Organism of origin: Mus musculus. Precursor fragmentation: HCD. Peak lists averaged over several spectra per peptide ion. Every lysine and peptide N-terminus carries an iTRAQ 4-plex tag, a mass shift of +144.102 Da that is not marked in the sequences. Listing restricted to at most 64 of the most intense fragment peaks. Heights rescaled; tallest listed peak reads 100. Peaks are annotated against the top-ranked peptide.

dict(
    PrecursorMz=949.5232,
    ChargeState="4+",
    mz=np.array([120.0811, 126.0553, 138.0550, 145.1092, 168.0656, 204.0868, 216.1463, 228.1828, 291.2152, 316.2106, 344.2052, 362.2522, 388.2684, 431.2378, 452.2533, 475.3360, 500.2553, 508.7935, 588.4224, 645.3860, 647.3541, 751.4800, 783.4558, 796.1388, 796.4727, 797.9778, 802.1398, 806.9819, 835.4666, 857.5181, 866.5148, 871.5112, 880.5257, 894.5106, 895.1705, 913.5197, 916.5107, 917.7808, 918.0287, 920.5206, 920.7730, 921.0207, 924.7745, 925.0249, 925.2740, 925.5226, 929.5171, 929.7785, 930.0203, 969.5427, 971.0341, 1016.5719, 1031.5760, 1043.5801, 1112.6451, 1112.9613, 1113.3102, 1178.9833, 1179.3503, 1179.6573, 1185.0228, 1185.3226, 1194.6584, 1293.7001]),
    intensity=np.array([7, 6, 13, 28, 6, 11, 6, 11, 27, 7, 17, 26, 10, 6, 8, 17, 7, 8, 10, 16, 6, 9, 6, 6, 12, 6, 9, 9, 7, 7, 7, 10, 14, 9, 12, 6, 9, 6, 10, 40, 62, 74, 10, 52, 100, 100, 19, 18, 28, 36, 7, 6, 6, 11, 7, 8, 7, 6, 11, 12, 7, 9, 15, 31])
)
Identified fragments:
925.5226	precursor-H3PO4 4+ 2nd isotope
925.2740	precursor-H3PO4 4+ isotope
921.0207	y14 2+
925.0249	precursor-H3PO4 4+
969.5427	y15 2+
1293.7001	y10
145.1092	whole tag
291.2152	y1
362.2522	y2
344.2052	b3
475.3360	y3
645.3860	int(PGFAK)
880.5257	b13-H3PO4 2+
588.4224	y4
806.9819	b12-H3PO4 2+
751.4800	y5
894.5106	y20 3+
508.7935	b8-H3PO4 2+
452.2533	b7-H3PO4 2+
500.2553	b5-H3PO4
316.2106	a3
120.0811	immonium F
647.3541	y10 2+
431.2378	b4
1016.5719	b8-H3PO4
216.1463	b1
783.4558	y11 2+
Peptide candidates: {"AGASS[Phospho]MKLPLNKFPGFAKPGMEQYLLAK": 0.90, "AGAS[Phospho]SMKLPLNKFPGFAKPGMEQYLLAK": 0.10}
The doubt is over which residue is modified.
Molecular formula: C158[13C]15H281N39[15N]5O44PS2
Calculated mass: 3794.0637 Da
Explained intensity: 59%
Bonds covered: 13 of 27
Protein match: Sorting nexin-9 (Snx9, Q91VH2)
Taxon: Mus musculus
Residues the ladder does not order: G2-A3, S5-L8, P9-F13, G15-A17, P19-Q23